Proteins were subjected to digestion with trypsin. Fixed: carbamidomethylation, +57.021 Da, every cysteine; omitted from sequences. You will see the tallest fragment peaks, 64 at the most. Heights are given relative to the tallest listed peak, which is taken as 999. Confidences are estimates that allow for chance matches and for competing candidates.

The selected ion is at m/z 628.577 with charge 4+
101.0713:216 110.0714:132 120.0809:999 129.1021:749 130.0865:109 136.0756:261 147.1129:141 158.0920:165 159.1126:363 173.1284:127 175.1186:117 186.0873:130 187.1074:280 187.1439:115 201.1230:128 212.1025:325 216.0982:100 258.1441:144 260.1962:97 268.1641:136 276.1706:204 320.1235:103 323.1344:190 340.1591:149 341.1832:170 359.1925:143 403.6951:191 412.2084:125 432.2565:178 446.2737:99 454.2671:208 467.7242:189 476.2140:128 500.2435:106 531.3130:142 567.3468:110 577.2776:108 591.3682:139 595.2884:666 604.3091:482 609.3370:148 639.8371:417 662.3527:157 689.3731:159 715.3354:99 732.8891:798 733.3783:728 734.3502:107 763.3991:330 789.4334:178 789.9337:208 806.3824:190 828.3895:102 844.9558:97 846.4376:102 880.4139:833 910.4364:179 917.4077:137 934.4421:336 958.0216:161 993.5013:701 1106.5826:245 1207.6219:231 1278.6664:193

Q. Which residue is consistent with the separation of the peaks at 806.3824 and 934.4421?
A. With a residue mass of 128.0586, glutamine (Q) matches the gap of 128.0597.

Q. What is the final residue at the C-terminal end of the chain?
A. Lysine (K)

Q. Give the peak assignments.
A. [(147.11, "y1 +K"), (432.26, "y3 +RE"), (604.31, "y5 +GD"), (880.41, "y7 +FE"), (993.50, "y8 +L"), (1106.58, "y9 +L"), (1207.62, "y10 +T"), (1278.67, "y11 +A"), (639.84, "y11++"), (689.37, "y12++ +V"), (732.89, "y13++ +S"), (789.43, "y14++ +I"), (276.17, "b2 +FK"), (595.29, "b5 +GFD"), (806.38, "b7 +PN"), (403.70, "b7++"), (934.44, "b8 +Q"), (467.72, "b8++"), (129.10, "y1-H2O"), (130.09, "y1-NH3"), (258.14, "y2-H2O"), (715.34, "y6-H2O"), (158.09, "b3-H2O++"), (577.28, "b5-H2O"), (917.41, "b8-NH3"), (159.11, "int SV-CO"), (173.13, "int IS-CO"), (187.11, "int SV"), (201.12, "int IS"), (212.10, "int PN"), (320.12, "int GFD"), (340.16, "int PNQ"), (359.19, "int SVAT"), (101.07, "Q immonium"), (120.08, "F immonium"), (789.93, "y14++ M+1")]

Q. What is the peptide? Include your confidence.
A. FKGFDPNQISVATLLFEGDREK (0.99)